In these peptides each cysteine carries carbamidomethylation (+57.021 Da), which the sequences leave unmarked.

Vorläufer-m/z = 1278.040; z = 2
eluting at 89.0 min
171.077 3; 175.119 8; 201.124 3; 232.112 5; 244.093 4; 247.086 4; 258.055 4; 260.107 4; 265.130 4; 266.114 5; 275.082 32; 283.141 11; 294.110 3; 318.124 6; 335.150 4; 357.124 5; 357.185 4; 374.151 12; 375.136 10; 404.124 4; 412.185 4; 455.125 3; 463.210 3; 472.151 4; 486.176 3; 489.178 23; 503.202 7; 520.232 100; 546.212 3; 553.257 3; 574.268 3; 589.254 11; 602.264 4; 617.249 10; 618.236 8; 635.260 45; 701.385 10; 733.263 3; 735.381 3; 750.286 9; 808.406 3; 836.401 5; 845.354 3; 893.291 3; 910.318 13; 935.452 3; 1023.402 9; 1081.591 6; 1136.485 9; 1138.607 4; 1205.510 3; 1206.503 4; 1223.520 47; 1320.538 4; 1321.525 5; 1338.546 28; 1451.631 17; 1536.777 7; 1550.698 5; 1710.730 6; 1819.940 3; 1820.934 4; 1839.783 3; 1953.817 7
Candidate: NCVDINECVLN(deam)SLLCDN(deam)GQCR
Assignment confidence: secure
Modifications: deamidation on N11 and deamidation on N17
Elemental formula: C99H163N31O40S4
Explained intensity: 81%
From protein: Fibrillin-1 (FBN1, P35555)
Protein's organism: Homo sapiens
Neutral mass: 2554.065 Da
Peaks accounted for: {"y1": 175.119, "int SL": 201.124, "int CV-CO": 232.112, "int NE": 244.093, "a2": 247.086, "b2-NH3": 258.055, "int CV": 260.107, "b2": 275.082, "y2-NH3": 318.124, "y2": 335.150, "b3-NH3": 357.124, "b3": 374.151, "int CVD": 375.136, "int NEC": 404.124, "y3": 463.210, "b4-NH3": 472.151, "b4": 489.178, "y4-NH3": 503.202, "y4": 520.232, "a5": 574.268, "b5": 602.264, "y5-NH3": 618.236, "y5": 635.260, "y6-NH3": 733.263, "y6": 750.286, "b7": 845.354, "y7-NH3": 893.291, "y7": 910.318, "y8": 1023.402, "y9": 1136.485, "y10-H2O": 1205.510, "y10-NH3": 1206.503, "y10": 1223.520, "y11-H2O": 1320.538, "y11-NH3": 1321.525, "y11": 1338.546, "y12": 1451.631, "y13": 1550.698, "y14": 1710.730, "y15": 1839.783, "y16": 1953.817}

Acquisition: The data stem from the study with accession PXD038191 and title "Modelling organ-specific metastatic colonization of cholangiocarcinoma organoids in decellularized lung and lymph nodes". The sample derives from Homo sapiens. Experimental condition: material: decellularized lung tissue. Digestion of the proteins employed trypsin. The measurements used Orbitrap Fusion Lumos as the mass spectrometer and HCD for fragmentation.